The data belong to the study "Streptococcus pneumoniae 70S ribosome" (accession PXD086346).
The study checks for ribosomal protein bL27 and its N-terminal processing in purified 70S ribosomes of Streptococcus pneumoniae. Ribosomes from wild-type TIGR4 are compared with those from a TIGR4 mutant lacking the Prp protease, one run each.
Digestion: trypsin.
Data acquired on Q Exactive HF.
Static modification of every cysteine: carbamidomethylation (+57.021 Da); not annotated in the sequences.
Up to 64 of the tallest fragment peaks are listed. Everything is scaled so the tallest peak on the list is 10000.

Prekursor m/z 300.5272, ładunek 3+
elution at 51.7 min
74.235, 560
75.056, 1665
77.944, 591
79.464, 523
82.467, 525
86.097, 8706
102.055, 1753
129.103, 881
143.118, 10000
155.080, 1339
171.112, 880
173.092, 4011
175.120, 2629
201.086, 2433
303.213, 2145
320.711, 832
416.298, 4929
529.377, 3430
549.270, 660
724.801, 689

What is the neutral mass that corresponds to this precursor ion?
898.560 Da; that is (m/z − 1.00728) times 3.

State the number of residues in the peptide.
8 residues in total.

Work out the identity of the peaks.
y1 = 175.12; y2 = 303.21; y3 = 416.30; y4 = 529.38; b2 = 171.11; y5-H2O 2+ = 320.71; a2 = 143.12; AE-CO internal = 173.09; AE internal = 201.09; L/I immonium = 86.10; E immonium = 102.06

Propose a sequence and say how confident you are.
GIAEILKR [99%]

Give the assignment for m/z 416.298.
For m/z 416.298, the assignment is y3: the last 3 residues (LKR), charge 1+.

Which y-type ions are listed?
y1, y2, y3 and y4.